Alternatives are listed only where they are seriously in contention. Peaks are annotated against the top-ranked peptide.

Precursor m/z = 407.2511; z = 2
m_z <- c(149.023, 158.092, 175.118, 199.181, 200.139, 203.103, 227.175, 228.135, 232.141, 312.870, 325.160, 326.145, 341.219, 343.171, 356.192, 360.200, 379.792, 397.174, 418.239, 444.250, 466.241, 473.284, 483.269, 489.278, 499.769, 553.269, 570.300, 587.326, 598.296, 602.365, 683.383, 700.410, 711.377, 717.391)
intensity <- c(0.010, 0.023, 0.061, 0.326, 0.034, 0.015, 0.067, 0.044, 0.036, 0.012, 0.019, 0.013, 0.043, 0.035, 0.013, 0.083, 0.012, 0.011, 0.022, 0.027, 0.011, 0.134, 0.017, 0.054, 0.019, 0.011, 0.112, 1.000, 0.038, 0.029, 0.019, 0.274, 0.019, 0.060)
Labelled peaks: 175.118 -> y1, 232.141 -> y2, 360.200 -> y3, 473.284 -> y4, 587.326 -> y5, 700.410 -> y6, 227.175 -> b2, 341.219 -> b3, 158.092 -> y1-NH3, 343.171 -> y3-NH3, 570.300 -> y5-NH3, 683.383 -> y6-NH3, 199.181 -> a2, 200.139 -> IN-CO internal, 228.135 -> IN internal, 356.192 -> NLQ internal
Sequence: IINLQGR (99%)
Elemental formula: C35H64N12O10
Mass error: +1.0 ppm
Share of listed intensity explained: 85%
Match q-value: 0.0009
Neutral mass: 812.488 Da

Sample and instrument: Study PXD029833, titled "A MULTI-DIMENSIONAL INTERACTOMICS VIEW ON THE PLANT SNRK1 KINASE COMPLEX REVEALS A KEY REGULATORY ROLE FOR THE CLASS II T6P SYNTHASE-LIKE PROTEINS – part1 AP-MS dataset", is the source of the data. Source organism: Arabidopsis thaliana. Proteins were digested with trypsin.